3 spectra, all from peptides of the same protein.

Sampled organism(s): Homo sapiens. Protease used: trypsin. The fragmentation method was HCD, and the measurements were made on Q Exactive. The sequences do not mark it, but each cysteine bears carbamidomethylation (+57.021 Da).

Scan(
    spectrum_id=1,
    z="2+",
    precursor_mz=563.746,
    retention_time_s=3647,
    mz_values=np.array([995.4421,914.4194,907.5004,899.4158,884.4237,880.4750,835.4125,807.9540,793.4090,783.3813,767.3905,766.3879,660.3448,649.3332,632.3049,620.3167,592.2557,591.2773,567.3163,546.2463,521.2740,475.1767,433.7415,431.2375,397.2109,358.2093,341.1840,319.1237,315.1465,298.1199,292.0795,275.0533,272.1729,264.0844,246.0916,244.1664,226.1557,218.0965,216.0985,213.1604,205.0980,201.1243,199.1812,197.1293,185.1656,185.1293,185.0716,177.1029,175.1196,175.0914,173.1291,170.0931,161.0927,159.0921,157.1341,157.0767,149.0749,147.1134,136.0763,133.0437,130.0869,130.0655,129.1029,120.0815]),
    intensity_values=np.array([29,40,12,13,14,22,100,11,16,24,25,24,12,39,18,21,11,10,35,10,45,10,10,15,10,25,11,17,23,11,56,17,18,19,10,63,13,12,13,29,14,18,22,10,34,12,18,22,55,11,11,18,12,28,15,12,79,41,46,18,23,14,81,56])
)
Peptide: MCWQYNPK
Chance of being right: 99%
Peaks accounted for: 129.1029 y1-H2O, 130.0869 y1-NH3, 133.0437 imm. C(cam), 136.0763 imm. Y, 147.1134 y1, 159.0921 imm. W, 226.1557 y2-H2O, 244.1664 y2, 264.0844 a2, 292.0795 b2, 341.1840 y3-NH3, 358.2093 y3, 475.1767 int CWQ, 521.2740 y4, 592.2557 int WQYN, 632.3049 y5-NH3, 649.3332 y5, 835.4125 y6, 995.4421 y7

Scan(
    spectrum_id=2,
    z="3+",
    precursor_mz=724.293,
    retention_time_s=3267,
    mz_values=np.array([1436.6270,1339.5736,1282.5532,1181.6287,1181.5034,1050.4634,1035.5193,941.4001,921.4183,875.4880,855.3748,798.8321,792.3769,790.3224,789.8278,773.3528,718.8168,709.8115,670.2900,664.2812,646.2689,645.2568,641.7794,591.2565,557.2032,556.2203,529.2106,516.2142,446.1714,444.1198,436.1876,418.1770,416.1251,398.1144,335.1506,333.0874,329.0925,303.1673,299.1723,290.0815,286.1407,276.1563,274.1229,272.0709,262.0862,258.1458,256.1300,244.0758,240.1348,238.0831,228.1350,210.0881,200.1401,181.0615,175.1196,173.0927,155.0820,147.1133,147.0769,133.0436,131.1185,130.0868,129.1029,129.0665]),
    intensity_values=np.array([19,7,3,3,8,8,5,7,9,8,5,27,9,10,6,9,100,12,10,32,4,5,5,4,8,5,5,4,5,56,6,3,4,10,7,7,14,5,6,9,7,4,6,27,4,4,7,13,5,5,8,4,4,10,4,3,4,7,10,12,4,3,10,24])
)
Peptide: ECGDLCPGTMEEKPMCEK
Chance of being right: 99%
Peaks accounted for: 129.1029 y1-H2O, 130.0868 y1-NH3, 133.0436 imm. C(cam), 147.1133 y1, 155.0820 int PG, 256.1300 int PGT, 258.1458 y2-H2O, 262.0862 a2, 272.0709 b2-H2O, 274.1229 int LC, 276.1563 y2, 286.1407 int GDL, 290.0815 b2, 329.0925 b3-H2O, 333.0874 int CGD, 418.1770 y3-H2O, 436.1876 y3, 444.1198 b4-H2O, 446.1714 int CGDL, 516.2142 int PGTME, 557.2032 b5-H2O, 591.2565 y9(2+), 641.7794 y10(2+), 645.2568 int PGTMEE, 646.2689 y5-H2O, 664.2812 y5, 670.2900 y11(2+), 709.8115 y12-H2O(2+), 718.8168 y12(2+), 789.8278 y13-H2O(2+), 790.3224 y13-NH3(2+), 792.3769 y6, 798.8321 y13(2+), 855.3748 y14(2+), 921.4183 y7, 941.4001 y16(2+), 1050.4634 y8, 1181.5034 y9, 1282.5532 y10, 1339.5736 y11, 1436.6270 y12

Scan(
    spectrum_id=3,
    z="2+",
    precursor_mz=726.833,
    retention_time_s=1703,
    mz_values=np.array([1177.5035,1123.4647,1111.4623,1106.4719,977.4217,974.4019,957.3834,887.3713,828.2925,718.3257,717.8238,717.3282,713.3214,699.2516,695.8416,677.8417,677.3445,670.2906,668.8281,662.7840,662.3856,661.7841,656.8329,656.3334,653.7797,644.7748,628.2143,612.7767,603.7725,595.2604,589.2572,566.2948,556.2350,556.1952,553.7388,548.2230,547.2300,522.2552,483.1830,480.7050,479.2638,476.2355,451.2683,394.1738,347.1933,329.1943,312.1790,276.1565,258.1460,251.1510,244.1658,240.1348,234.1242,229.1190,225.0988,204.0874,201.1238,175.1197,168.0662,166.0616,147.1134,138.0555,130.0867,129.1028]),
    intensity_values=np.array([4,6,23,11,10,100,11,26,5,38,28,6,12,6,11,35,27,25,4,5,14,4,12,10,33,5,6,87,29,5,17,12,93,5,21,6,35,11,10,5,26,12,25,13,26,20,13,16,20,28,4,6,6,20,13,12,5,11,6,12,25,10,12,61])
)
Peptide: IDIHSCNHEAEK
Chance of being right: 99%
Peaks accounted for: 129.1028 y1-H2O, 130.0867 y1-NH3, 147.1134 y1, 201.1238 a2, 225.0988 int HS, 229.1190 b2, 251.1510 int IH, 258.1460 y2-H2O, 276.1565 y2, 347.1933 y3, 451.2683 a4, 476.2355 y4, 479.2638 b4, 480.7050 b8-NH3(2+), 547.2300 y9-H2O(2+), 553.7388 b9(2+), 556.2350 y9(2+), 566.2948 b5, 589.2572 b10(2+), 603.7725 y10-H2O(2+), 612.7767 y10(2+), 644.7748 b11-H2O(2+), 653.7797 b11(2+), 670.2906 y11(2+), 717.8238 p-H2O(2+), 718.3257 p-NH3(2+), 887.3713 y7, 957.3834 y8-NH3, 974.4019 y8, 977.4217 b8, 1106.4719 b9, 1111.4623 y9, 1177.5035 b10

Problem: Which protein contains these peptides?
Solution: Insulin-like growth factor 1 receptor (IGF1R, P08069).

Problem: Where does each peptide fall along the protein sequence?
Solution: ECGDLCPGTMEEKPMCEK (177-194), IDIHSCNHEAEK (801-812), MCWQYNPK (1247-1254).

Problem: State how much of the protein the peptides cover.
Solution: Coverage by residue: 38 of 1367 (3%).